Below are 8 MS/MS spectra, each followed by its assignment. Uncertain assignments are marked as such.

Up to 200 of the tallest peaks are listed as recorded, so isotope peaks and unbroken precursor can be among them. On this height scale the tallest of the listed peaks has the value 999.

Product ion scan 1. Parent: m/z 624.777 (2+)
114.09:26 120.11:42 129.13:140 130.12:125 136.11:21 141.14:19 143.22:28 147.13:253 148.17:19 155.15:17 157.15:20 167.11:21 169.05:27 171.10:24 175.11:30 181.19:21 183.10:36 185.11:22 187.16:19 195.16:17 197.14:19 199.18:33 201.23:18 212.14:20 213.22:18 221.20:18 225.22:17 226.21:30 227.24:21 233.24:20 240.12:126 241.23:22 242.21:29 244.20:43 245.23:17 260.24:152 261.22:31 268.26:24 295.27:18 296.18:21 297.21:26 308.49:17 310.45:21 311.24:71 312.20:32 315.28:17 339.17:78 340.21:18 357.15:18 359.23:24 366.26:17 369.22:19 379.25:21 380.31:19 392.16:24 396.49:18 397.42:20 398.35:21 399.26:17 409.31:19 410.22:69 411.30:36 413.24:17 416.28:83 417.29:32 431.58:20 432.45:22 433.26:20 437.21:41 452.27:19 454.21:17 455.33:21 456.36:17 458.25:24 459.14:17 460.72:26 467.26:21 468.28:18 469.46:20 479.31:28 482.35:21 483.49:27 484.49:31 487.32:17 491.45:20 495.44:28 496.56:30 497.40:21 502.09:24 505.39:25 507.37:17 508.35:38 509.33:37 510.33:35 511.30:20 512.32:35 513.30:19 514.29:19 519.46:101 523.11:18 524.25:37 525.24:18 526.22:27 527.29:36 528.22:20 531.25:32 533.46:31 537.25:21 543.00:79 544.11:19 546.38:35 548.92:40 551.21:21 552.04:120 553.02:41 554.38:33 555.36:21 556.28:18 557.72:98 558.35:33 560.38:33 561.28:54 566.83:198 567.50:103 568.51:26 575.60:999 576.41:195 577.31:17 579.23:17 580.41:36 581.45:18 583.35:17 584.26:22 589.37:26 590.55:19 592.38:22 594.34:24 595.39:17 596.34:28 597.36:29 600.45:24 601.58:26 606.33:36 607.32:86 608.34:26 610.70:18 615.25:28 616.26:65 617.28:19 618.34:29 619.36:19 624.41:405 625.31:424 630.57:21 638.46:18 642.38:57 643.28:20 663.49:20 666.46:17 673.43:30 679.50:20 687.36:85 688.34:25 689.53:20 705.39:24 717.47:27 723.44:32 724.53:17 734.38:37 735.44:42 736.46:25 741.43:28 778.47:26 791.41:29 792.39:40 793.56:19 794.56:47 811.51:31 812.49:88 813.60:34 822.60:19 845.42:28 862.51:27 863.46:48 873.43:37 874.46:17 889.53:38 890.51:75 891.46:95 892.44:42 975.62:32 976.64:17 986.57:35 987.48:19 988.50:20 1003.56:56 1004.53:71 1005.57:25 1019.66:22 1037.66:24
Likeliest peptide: LY[Phospho]AHES[Phospho]KLK
Conf.: high, 95%
Modifications: phosphorylation on Y2 and phosphorylation on S6
Protein: Coiled-coil domain-containing protein 63 (CCDC63, Q8NA47)
Precursor neutral mass: 1247.539 Da
Fragment ions: 129.13: y1-H2O+, 147.13: y1+, 260.24: y2+, 410.22: b3-H2O+, 519.46: y8-H3PO4++, 552.04: b8++, 575.60: p-H3PO4++, 723.44: y6-H3PO4+, 724.53: y6-H3PO4+ isotope, 891.46: b7-H3PO4+, 1004.53: b8-H3PO4+, 1005.57: b8-H3PO4+ isotope

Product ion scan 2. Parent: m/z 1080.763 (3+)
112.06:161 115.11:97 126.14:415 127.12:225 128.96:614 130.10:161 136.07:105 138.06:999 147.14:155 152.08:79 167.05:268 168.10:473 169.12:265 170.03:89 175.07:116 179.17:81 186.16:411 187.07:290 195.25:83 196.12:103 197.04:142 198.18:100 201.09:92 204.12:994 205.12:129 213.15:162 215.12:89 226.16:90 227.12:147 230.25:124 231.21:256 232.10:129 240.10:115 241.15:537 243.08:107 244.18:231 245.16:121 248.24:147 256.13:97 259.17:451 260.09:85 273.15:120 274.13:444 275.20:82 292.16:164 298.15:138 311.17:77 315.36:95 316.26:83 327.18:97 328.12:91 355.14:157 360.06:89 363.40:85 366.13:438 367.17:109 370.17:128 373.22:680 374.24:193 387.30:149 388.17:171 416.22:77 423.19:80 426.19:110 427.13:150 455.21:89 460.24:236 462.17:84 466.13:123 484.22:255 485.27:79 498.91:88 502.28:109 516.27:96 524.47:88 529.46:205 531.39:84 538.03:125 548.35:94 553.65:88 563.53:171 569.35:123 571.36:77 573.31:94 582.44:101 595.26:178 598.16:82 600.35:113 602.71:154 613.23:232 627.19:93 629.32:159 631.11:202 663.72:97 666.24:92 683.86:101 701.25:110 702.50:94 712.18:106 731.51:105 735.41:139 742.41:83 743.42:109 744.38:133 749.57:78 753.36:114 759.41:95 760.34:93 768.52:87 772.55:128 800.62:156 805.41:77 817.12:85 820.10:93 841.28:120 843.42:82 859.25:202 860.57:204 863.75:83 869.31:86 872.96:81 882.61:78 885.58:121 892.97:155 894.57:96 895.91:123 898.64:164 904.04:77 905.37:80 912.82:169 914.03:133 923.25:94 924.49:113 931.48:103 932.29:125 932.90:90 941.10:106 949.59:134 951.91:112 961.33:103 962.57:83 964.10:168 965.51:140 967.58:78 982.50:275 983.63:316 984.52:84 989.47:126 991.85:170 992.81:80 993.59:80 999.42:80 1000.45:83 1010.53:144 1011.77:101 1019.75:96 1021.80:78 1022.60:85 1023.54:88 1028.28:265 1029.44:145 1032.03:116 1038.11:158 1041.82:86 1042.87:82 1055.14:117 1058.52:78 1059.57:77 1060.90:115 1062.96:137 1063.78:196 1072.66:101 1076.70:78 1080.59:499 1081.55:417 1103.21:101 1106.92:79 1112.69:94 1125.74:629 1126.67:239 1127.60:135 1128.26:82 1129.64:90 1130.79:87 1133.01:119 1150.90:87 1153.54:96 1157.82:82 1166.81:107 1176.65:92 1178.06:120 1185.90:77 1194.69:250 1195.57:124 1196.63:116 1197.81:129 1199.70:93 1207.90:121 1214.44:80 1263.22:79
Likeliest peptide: EEEGGEEEEAEGGEEETKS[Phospho]PPAEEAASPEK
Conf.: high, 90%
Close rivals: EEEGGEEEEAEGGEEET[Phospho]KSPPAEEAASPEK, very low, 5%
Too few site-determining ions to place the modification firmly.
Modifications: phosphorylation on S19
Protein: Neurofilament heavy polypeptide (NEFH, P12036)
Precursor neutral mass: 3239.267 Da
Fragment ions for the first candidate: 147.14: y1+, 241.15: b2-H2O+, 259.17: b2+, 366.13: y7++, 373.22: y3+, 374.24: y3+ isotope, 388.17: b3+, 460.24: y4+, 502.28: b5+, 531.39: y5+, 860.57: b16++ or y8+, 931.48: y9+, 983.63: y18++, 1076.70: y20++, 1125.74: y11+, 1126.67: y11+ isotope, 1176.65: y22++

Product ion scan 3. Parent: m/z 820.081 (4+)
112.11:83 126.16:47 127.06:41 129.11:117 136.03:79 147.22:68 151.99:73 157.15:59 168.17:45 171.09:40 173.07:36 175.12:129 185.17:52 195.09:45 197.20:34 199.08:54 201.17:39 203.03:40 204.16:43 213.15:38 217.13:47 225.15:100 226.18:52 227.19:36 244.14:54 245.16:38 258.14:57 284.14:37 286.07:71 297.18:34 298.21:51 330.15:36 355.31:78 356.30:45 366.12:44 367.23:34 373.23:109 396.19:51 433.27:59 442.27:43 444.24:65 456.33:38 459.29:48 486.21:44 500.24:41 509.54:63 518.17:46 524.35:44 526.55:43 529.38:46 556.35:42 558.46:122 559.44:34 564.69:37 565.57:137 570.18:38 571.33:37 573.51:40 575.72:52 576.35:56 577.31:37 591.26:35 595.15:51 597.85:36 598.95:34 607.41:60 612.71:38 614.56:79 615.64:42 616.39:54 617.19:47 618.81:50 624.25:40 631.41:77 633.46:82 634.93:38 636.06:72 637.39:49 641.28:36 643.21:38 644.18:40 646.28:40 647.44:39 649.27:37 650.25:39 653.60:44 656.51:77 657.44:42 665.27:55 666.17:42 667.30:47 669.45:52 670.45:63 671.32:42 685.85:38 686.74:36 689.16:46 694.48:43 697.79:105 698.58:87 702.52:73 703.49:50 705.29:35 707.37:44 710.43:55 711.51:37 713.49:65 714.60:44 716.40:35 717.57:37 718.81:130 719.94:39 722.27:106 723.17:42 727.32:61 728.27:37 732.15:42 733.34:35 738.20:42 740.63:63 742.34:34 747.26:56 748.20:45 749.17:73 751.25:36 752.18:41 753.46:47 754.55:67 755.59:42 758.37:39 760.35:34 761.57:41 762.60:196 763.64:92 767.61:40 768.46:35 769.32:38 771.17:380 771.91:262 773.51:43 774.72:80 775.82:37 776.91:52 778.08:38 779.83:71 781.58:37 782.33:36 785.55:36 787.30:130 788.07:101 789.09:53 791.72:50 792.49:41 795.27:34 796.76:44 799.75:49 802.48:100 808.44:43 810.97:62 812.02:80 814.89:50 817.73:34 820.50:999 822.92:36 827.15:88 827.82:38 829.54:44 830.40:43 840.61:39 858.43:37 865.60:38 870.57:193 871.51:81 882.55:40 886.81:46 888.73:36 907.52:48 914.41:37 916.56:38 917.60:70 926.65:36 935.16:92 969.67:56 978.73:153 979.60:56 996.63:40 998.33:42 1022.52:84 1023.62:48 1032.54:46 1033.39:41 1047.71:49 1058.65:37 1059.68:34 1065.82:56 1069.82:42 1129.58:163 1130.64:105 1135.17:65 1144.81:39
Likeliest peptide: DS[Phospho]TSLSSESSSSSSESEEEDVGEYRPHHR
Conf.: very low, 35%
Close rivals: DSTS[Phospho]LSSESSSSSSESEEEDVGEYRPHHR, very low, 10%; DSTSLS[Phospho]SESSSSSSESEEEDVGEYRPHHR, very low, 10%; DSTSLSS[Phospho]ESSSSSSESEEEDVGEYRPHHR, very low, 10%
Too few site-determining ions to place the modification firmly.
Precursor neutral mass: 3276.295 Da
Fragment ions for the first candidate: 136.03: Imm-Y, 175.12: y1+, 702.52: y5+, 762.60: y12++, 865.60: y6+, 870.57: y14++, 935.16: y15++, 978.73: y16++

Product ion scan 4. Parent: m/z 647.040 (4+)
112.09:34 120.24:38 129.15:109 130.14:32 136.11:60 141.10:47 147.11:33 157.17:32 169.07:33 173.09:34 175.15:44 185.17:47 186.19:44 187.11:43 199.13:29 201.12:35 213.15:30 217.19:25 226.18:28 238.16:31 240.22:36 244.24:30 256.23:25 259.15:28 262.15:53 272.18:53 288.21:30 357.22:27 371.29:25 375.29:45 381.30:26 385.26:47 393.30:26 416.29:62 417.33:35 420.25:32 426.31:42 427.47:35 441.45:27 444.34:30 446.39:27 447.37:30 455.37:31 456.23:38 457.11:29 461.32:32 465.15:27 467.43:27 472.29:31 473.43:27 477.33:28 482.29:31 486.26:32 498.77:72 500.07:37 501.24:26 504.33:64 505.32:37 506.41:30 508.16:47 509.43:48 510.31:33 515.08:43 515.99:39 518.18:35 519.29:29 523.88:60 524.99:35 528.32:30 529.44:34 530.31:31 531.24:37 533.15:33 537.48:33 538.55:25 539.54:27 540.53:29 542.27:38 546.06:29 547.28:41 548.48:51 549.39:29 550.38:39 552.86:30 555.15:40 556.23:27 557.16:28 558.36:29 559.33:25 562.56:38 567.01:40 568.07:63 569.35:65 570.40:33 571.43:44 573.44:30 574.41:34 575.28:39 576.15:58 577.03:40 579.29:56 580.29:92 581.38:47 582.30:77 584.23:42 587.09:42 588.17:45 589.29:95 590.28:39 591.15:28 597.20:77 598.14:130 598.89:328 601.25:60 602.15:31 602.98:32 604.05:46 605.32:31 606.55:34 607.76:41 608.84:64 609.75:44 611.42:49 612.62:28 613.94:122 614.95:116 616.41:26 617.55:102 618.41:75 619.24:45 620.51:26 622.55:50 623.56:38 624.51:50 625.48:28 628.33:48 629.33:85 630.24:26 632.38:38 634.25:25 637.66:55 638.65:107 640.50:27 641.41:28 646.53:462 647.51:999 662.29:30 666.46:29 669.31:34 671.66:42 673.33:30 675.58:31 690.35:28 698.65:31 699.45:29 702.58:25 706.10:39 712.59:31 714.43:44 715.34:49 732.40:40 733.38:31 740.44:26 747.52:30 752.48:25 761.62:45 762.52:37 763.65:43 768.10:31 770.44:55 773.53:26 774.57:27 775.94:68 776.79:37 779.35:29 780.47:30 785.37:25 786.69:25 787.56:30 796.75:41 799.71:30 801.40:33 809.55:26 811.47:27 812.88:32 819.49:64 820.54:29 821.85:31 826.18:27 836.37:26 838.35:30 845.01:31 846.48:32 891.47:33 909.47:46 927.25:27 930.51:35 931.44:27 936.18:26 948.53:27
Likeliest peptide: KVEEDLKADEPSS[Phospho]EESDLEIDK
Conf.: low, 50%
Close rivals: KVEEDLKADEPS[Phospho]SEESDLEIDK, low, 45%
Too few site-determining ions to place the modification firmly.
Precursor neutral mass: 2584.131 Da
Fragment ions for the first candidate: 129.15: y1-H2O+, 147.11: y1+, 262.15: y2+, 375.29: y3+, 504.33: y4+, 601.25: b5+, 602.15: b5+ isotope, 617.55: y5+, 732.40: y6+, 936.18: b17-H3PO4++, 948.53: y8+

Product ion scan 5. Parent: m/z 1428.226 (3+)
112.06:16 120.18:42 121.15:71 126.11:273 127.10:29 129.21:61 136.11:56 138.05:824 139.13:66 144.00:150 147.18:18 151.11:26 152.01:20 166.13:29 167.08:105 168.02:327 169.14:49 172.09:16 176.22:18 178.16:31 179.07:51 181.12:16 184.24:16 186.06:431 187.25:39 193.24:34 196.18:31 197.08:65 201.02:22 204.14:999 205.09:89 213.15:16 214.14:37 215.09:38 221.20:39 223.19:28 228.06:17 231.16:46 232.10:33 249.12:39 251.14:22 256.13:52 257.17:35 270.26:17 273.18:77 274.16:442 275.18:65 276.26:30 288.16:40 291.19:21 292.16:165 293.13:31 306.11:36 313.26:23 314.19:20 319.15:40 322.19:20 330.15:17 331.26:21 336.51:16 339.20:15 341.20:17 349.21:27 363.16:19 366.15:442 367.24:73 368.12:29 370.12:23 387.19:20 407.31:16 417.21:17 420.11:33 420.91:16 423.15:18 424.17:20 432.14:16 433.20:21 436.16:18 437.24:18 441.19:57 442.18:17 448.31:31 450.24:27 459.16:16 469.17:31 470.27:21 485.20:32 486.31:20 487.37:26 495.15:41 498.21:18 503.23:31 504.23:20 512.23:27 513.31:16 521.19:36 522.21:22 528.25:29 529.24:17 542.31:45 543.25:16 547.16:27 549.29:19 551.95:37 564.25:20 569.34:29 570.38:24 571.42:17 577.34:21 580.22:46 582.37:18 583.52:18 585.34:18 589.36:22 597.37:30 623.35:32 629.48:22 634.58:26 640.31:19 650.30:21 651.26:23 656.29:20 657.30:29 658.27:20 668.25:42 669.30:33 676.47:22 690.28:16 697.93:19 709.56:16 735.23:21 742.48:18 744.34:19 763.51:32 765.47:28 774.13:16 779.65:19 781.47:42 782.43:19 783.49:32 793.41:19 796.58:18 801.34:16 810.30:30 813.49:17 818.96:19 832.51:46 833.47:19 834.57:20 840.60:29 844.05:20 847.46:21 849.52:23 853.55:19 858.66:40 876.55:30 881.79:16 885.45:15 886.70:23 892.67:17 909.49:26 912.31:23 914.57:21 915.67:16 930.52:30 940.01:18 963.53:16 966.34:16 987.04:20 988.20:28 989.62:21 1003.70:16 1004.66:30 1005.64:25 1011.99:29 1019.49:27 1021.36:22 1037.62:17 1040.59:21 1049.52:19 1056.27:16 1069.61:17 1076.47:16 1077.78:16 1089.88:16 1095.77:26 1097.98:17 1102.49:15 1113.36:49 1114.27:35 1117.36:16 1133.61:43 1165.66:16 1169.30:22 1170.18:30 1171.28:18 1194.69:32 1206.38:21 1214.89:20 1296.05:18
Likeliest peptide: unassigned
Precursor neutral mass: 4281.656 Da

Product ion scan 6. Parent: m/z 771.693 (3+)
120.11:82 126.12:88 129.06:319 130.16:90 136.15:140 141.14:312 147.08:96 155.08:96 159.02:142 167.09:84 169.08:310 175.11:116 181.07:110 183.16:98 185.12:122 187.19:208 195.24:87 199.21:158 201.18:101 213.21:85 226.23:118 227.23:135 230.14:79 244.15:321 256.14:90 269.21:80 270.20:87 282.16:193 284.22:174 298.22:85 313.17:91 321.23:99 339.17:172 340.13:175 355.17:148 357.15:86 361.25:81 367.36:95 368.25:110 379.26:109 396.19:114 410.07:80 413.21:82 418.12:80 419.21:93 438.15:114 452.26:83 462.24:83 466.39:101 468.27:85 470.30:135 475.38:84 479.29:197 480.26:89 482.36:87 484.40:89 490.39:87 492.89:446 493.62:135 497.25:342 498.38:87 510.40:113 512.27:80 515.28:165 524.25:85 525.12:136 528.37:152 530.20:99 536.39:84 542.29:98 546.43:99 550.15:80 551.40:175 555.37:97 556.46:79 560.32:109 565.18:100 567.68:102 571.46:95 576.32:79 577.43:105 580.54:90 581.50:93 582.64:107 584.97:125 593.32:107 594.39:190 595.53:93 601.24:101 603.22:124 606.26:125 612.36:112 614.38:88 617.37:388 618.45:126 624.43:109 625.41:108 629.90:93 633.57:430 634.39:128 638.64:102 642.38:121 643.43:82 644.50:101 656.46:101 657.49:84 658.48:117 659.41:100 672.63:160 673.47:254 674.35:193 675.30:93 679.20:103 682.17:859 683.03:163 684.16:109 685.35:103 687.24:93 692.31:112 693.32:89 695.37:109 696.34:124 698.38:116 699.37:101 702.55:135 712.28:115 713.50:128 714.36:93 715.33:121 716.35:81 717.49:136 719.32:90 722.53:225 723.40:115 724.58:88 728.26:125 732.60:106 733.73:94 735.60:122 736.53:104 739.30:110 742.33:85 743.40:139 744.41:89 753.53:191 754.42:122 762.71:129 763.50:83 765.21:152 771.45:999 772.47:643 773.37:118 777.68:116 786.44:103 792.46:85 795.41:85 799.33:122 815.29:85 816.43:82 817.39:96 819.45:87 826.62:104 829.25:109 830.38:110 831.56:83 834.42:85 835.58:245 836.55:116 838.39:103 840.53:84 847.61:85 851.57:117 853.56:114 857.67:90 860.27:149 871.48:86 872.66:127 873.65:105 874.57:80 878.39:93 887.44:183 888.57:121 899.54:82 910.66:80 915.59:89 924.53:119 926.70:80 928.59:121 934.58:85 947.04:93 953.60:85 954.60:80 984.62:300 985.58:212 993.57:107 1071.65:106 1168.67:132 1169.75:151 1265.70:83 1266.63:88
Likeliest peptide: ASPTGTPGTT[Phospho]PPPSPGGGVGGAAWR
Conf.: low, 40%
Close rivals: AS[Phospho]PTGTPGTTPPPSPGGGVGGAAWR, very low, 35%; ASPTGT[Phospho]PGTTPPPSPGGGVGGAAWR, very low, 15%; ASPTGTPGT[Phospho]TPPPSPGGGVGGAAWR, very low, 5%
Too few site-determining ions to place the modification firmly.
Protein: Serine/threonine-protein kinase BRSK1 (BRSK1, Q8TDC3)
Precursor neutral mass: 2312.057 Da
Fragment ions for the first candidate: 141.14: b2-H2O+, 175.11: y1+, 256.14: b3+, 357.15: b4+, 361.25: y2+, 492.89: y11++, 497.25: b6-H2O+, 498.38: b6-H2O+ isotope, 515.28: b6+, 536.39: y12++, 560.32: y5+, 584.97: y13++, 612.36: b7+, 617.37: y6+, 618.45: y6+ isotope, 633.57: y14++, 682.17: y15++, 830.38: y9+, 887.44: y10+, 888.57: y10+ isotope, 984.62: y11+, 985.58: y11+ isotope, 1071.65: y12+, 1168.67: y13+, 1265.70: y14+

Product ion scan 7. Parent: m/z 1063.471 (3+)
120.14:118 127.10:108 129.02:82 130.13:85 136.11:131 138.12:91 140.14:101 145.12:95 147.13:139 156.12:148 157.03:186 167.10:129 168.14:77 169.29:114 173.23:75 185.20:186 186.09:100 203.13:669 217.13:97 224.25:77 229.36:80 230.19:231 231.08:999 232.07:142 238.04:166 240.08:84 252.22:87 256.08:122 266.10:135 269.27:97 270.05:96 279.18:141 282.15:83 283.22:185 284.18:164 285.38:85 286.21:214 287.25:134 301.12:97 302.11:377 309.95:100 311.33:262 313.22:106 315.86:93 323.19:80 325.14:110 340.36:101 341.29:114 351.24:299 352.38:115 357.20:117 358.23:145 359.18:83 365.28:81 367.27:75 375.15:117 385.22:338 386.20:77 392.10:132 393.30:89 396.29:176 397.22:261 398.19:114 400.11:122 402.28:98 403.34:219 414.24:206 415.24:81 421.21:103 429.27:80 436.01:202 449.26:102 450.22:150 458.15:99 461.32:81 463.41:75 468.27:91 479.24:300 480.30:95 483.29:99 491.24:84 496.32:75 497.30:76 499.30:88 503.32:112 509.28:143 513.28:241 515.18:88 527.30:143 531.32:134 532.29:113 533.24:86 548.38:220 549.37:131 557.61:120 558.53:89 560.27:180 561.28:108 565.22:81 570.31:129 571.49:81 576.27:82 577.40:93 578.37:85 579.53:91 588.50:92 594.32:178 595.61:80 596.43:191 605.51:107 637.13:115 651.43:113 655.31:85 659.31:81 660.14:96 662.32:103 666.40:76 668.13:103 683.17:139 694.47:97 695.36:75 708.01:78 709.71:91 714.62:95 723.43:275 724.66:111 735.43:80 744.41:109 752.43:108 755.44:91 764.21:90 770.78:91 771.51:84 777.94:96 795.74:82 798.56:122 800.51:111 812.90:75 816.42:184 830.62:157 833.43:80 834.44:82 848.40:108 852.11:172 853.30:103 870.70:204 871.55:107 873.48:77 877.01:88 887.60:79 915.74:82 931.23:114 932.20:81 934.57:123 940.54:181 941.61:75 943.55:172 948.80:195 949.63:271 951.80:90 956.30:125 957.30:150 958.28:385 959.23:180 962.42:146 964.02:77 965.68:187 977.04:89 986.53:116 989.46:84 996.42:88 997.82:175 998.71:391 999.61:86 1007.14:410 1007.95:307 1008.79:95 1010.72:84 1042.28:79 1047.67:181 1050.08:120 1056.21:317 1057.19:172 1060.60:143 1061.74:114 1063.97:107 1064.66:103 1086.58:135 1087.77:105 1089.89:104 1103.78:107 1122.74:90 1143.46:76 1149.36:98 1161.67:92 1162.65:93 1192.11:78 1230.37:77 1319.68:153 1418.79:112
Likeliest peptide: TEATQGLDYVPSAGTIS[Phospho]PTS[Phospho]SLEEDKGFK
Conf.: low, 40%
Close rivals: TEATQGLDYVPSAGTIS[Phospho]PTSS[Phospho]LEEDKGFK, low, 40%
Too few site-determining ions to place the modification firmly.
Precursor neutral mass: 3187.391 Da
Fragment ions for the first candidate: 120.14: Imm-F, 130.13: y1-NH3+, 136.11: Imm-Y, 147.13: y1+, 203.13: a2+, 231.08: b2+, 302.11: b3+, 351.24: y3+, 385.22: b4-H2O+, 386.20: b4-H2O+ isotope, 461.32: y4-H2O+, 479.24: y4+, 480.30: y4+ isotope, 513.28: b5-H2O+, 531.32: b5+, 570.31: b6-H2O+, 594.32: y5+, 723.43: y6+, 816.42: b8+, 834.44: y7-H2O+, 962.42: b9-NH3+, 964.02: y17++, 1007.14: y19-H3PO4++ or y18++, 1056.21: y19++, 1319.68: y12-H3PO4+

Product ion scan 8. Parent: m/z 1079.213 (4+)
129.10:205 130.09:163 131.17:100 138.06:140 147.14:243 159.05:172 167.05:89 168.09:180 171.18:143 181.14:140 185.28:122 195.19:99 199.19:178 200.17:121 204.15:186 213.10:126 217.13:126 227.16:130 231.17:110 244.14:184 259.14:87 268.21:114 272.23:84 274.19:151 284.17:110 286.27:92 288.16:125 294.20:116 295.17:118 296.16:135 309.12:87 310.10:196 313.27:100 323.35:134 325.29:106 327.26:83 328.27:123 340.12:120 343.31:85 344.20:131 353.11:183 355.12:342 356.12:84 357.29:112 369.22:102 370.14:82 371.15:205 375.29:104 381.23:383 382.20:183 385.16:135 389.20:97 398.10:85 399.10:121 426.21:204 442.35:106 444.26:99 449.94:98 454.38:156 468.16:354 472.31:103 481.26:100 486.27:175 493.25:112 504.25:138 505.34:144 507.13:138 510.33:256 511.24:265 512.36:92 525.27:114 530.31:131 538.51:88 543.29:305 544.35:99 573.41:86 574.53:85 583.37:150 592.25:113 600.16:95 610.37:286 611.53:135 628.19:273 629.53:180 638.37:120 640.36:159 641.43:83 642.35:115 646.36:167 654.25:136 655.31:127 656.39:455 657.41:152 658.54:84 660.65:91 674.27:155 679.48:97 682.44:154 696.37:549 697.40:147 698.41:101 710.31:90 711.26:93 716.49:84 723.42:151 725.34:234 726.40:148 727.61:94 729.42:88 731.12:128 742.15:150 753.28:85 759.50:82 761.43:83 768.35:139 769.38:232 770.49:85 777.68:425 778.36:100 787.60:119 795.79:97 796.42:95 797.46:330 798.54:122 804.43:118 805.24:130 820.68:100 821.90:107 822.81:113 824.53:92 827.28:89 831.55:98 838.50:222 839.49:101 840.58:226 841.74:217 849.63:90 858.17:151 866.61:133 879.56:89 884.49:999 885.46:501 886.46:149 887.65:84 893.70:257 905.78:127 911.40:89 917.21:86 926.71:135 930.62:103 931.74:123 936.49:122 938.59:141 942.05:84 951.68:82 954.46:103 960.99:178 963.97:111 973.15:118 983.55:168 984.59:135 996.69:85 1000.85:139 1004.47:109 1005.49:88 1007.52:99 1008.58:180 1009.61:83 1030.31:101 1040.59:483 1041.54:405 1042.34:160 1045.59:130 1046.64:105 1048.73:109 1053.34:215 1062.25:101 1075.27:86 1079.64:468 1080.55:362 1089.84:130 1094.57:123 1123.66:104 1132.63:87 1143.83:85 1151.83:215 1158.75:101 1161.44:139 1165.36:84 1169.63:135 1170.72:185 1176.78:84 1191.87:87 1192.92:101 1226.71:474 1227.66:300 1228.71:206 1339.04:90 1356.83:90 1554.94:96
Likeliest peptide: not identified
Precursor neutral mass: 4312.823 Da

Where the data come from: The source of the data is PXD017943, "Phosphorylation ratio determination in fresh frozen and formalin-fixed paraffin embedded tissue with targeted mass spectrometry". The biological source of the sample is Homo sapiens. MS used: Orbitrap Fusion Lumos. Fragment m/z values are accurate only to about 0.5.